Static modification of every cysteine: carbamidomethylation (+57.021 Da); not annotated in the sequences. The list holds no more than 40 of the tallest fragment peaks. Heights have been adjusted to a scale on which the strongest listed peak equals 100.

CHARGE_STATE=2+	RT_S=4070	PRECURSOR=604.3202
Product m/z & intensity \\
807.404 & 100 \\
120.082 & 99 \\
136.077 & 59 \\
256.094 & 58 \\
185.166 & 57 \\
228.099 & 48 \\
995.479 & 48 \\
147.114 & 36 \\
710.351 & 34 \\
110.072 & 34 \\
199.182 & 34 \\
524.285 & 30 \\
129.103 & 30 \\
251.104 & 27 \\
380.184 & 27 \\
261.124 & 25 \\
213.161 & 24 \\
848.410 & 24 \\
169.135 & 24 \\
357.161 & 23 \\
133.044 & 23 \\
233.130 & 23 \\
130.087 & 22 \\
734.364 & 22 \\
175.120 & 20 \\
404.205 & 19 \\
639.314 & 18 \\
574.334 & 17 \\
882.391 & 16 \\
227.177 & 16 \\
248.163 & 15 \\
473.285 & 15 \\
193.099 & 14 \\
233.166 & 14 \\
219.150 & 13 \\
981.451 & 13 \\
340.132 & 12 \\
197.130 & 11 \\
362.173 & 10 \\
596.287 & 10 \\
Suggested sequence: IVFNCTGIGAR (99%)
PTMs: only the fixed ones
Molecular formula: C52H86N16O15S
Mass error: +6.6 ppm
Matched intensity: 30%
Cleavages seen: 6 of 10
Measured neutral mass: 1206.626 Da
Stretches of unproven order: I1-V2, G7-A10
Assigned peaks:
120.082	imm. F
133.044	imm. C(cam)
175.120	y1
185.166	a2
213.161	b2
473.285	y5
574.334	y6
734.364	y7
848.410	y8
995.479	y9

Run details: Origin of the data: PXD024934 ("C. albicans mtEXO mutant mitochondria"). Material from Candida albicans was analysed. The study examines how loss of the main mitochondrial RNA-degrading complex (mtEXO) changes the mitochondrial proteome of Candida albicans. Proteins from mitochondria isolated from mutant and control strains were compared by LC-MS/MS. Sample details: material: isolated mitochondria; extract: FASP trypsin digest. The protease used was trypsin. Spectra were recorded on LTQ Orbitrap Elite using HCD fragmentation.